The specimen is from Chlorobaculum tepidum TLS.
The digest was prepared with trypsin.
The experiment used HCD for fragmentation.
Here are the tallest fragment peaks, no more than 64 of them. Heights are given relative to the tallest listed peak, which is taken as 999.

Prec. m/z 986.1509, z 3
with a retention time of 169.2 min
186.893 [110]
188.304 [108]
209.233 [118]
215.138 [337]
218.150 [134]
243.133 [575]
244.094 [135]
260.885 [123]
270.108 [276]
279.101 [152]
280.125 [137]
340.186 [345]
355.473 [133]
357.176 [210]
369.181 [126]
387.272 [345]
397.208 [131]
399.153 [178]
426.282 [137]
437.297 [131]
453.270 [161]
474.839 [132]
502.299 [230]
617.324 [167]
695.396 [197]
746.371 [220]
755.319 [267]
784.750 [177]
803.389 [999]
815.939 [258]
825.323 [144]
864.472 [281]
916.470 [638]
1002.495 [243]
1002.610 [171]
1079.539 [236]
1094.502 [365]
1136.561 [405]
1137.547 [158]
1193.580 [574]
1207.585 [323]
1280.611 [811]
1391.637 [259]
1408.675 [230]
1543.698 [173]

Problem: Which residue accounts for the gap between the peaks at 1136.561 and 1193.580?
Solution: Spacing 57.019 -> glycine (G), residue mass 57.021.

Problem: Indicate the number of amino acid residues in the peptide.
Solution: Residue count: 27.

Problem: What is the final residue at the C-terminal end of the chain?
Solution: Arginine (R)

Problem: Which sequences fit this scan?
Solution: LENPGDEPLELIEVQSGGYLGEDDIVR
Match confidence: 99%

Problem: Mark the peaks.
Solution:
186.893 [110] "unknown"
188.304 [108] "unknown"
209.233 [118] "unknown"
215.138 [337] "a2"
218.150 [134] "unknown"
243.133 [575] "b2"
244.094 [135] "int(EN)"
260.885 [123] "unknown"
270.108 [276] "int(PGD)"
279.101 [152] "unknown"
280.125 [137] "unknown"
340.186 [345] "int(EPL)"
355.473 [133] "unknown"
357.176 [210] "b3"
369.181 [126] "unknown"
387.272 [345] "y3"
397.208 [131] "unknown"
399.153 [178] "int(PGDE)"
426.282 [137] "unknown"
437.297 [131] "unknown"
453.270 [161] "int(PLEL)"
474.839 [132] "unknown"
502.299 [230] "y4"
617.324 [167] "y5"
695.396 [197] "int(PLELIE)"
746.371 [220] "y6"
755.319 [267] "b7"
784.750 [177] "unknown"
803.389 [999] "y7"
815.939 [258] "unknown"
825.323 [144] "unknown"
864.472 [281] "unknown"
916.470 [638] "y8"
1002.495 [243] "unknown"
1002.610 [171] "unknown"
1079.539 [236] "y9"
1094.502 [365] "b10"
1136.561 [405] "y10"
1137.547 [158] "unknown"
1193.580 [574] "y11"
1207.585 [323] "b11"
1280.611 [811] "y12"
1391.637 [259] "y13-NH3"
1408.675 [230] "y13"
1543.698 [173] "unknown"

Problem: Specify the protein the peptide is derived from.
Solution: mannose-1-phosphate guanylyltransferase (CT0309, Q8KFL7), residues 436 to 462.

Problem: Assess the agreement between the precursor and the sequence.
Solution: The theoretical m/z is 986.1523, which gives an error of -1.4 ppm.